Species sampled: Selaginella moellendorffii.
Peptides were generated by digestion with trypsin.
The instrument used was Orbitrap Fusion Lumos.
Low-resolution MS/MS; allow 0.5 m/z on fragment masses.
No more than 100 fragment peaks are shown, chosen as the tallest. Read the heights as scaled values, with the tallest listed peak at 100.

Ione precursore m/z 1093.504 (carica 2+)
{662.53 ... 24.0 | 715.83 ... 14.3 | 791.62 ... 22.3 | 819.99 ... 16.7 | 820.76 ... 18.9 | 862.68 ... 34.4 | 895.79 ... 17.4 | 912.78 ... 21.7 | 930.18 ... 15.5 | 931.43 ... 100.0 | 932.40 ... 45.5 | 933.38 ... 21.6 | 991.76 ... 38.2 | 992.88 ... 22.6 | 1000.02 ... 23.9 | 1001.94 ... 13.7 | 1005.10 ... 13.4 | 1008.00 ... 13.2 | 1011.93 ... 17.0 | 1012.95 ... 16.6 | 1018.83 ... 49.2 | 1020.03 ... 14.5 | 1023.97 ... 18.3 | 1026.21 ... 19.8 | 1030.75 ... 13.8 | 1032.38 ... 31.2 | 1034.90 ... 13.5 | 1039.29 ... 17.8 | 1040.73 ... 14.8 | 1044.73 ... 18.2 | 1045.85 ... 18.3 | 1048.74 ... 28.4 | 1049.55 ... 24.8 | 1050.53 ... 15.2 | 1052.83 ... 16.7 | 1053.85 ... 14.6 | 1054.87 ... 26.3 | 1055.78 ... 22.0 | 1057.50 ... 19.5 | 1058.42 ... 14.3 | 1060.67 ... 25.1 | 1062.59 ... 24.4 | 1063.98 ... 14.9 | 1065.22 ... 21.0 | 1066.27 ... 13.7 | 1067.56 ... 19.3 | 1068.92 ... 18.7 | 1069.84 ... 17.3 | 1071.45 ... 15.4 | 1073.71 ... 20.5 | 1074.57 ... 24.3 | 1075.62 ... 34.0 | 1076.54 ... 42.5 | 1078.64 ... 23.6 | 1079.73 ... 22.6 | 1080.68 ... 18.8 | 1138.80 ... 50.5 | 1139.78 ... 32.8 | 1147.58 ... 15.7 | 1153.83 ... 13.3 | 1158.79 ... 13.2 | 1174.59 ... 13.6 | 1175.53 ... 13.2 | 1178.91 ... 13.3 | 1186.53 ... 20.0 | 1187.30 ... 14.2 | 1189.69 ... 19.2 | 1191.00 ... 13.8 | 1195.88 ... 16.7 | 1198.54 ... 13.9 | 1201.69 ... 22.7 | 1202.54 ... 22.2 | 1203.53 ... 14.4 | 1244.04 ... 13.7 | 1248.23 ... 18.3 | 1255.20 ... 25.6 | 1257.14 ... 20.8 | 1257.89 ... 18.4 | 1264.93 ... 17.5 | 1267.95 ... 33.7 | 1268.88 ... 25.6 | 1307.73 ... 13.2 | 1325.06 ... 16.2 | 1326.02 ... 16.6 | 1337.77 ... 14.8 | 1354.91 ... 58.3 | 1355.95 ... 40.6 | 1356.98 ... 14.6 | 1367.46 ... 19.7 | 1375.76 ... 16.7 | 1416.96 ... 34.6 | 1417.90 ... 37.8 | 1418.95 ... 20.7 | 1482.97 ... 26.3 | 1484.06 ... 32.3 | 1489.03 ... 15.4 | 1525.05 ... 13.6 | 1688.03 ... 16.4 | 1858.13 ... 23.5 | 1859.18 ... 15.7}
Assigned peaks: y6 662.53; y7 +E 791.62; y8 +A 862.68; y9 +E 991.76; y10 +F 1138.80; y11 +E 1267.95; y12 +S 1354.91; y13 +Q 1482.97; b9 1048.74; b10 +F 1195.88; b13 +EAE 1525.05; b14 +Y 1688.03; b16 +GL 1858.13; b9-H2O 1030.75; y9 iso1 992.88; y10 iso1 1139.78; y11 iso1 1268.88; y12 iso1 1355.95; b16 iso1 1859.18
Interpretation: STWESLQSEFEAEYGLGPR
Estimated confidence: almost certain, 99%
Mods: none
Chemical formula: C97H140N24O34
Backbone bonds with an ion: 10 of 18